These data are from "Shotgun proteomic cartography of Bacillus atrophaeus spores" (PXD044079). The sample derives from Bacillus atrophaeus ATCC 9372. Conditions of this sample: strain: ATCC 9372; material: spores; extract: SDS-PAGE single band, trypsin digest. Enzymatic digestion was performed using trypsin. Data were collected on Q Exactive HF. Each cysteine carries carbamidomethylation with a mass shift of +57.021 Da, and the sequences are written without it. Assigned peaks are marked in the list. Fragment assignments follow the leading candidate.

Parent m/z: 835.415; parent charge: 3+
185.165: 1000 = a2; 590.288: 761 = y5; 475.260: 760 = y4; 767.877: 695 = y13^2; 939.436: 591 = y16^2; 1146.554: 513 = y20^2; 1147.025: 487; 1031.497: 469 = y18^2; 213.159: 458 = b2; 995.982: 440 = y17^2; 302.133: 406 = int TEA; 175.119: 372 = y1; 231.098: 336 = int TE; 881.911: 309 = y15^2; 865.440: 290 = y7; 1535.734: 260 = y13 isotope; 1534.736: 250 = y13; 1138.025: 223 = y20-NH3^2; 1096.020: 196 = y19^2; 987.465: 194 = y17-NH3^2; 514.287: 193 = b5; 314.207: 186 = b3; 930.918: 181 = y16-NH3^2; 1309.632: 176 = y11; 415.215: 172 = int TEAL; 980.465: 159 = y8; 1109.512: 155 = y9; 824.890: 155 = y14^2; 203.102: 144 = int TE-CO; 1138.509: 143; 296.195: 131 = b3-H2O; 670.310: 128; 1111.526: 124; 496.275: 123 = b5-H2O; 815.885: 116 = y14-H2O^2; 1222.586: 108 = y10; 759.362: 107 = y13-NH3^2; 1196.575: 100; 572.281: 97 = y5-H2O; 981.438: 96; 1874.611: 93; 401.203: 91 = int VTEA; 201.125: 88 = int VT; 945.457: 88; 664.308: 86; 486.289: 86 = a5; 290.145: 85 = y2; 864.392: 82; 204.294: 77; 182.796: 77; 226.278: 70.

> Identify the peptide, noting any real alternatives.
* LVTEALDNNPQSIEDFKN[Deamidated]GKDR	confident, 99%